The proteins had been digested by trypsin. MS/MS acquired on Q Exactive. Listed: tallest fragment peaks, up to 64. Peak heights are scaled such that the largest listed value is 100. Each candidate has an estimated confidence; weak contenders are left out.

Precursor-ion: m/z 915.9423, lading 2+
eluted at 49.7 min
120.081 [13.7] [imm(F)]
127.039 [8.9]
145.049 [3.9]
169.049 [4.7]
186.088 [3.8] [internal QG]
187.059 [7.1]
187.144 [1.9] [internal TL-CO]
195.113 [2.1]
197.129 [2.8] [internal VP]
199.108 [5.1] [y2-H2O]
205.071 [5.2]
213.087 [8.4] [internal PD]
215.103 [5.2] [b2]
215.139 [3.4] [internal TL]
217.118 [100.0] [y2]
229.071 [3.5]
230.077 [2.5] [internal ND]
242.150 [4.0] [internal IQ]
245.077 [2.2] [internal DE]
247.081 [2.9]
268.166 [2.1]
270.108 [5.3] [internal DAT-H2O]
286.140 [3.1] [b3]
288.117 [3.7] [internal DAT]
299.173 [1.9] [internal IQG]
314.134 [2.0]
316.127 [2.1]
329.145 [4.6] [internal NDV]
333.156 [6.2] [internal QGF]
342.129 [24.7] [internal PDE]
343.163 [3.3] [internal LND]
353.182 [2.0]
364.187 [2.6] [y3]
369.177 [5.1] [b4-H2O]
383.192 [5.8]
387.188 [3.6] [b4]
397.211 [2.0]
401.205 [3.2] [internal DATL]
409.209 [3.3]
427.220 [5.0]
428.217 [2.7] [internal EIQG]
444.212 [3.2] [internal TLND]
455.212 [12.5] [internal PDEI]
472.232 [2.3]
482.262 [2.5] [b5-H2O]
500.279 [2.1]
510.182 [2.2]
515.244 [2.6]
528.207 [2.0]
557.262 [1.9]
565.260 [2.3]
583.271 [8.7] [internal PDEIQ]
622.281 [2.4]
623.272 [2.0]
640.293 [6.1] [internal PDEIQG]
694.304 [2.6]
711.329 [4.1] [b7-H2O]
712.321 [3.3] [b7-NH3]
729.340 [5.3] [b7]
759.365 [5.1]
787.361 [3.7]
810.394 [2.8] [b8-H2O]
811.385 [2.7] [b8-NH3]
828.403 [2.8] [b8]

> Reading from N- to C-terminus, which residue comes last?
Threonine, T.

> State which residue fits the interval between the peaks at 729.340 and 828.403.
A residue mass of 99.068, that of valine (V), matches the observed gap of 99.063.

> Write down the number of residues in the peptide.
A total of 17 residues.

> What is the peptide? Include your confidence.
1) VDATLNDVPDEIQGFPT (prob. 0.99)

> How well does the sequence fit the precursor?
Using the theoretical m/z of 915.9414, one obtains an error of +0.9 ppm.

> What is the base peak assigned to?
The identity of the m/z 217.118 peak is y2: the last 2 residues (PT), charge 1+.